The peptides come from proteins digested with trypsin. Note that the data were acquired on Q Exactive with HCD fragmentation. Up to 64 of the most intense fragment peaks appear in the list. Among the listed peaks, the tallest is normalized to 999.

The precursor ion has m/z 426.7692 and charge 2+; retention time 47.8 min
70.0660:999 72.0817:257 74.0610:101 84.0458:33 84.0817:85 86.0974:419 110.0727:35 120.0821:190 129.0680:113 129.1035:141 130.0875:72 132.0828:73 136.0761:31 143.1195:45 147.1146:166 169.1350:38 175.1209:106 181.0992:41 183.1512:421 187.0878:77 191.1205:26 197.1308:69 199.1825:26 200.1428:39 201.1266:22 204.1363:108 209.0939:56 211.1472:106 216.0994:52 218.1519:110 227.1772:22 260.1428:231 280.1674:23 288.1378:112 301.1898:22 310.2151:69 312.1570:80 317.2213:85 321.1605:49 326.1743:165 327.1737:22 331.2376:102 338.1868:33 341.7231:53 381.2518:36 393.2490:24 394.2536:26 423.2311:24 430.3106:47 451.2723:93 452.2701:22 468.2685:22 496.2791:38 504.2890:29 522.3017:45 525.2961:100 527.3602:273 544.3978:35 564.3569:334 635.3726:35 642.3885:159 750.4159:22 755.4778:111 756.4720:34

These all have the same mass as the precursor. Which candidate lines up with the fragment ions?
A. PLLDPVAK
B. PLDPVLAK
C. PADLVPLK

Option B: PLDPVLAK. b and y ions matched to peaks: 7 for A, 12 for B and 3 for C.

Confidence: 0.99
Annotation: 70.0660 -> Imm-P, 72.0817 -> Imm-V, 84.0817 -> Imm-K-NH3, 86.0974 -> Imm-L/I, 129.1035 -> y1-H2O, 130.0875 -> y1-NH3, 147.1146 -> y1, 169.1350 -> PV-CO internal, 183.1512 -> a2, 197.1308 -> PV internal, 200.1428 -> y2-H2O, 201.1266 -> y2-NH3, 211.1472 -> b2, 218.1519 -> y2, 310.2151 -> PVL internal, 312.1570 -> DPV internal, 326.1743 -> b3, 331.2376 -> y3, 381.2518 -> PVLA internal, 423.2311 -> b4, 430.3106 -> y4, 504.2890 -> b5-H2O, 522.3017 -> b5, 527.3602 -> y5, 635.3726 -> b6, 642.3885 -> y6, 755.4778 -> y7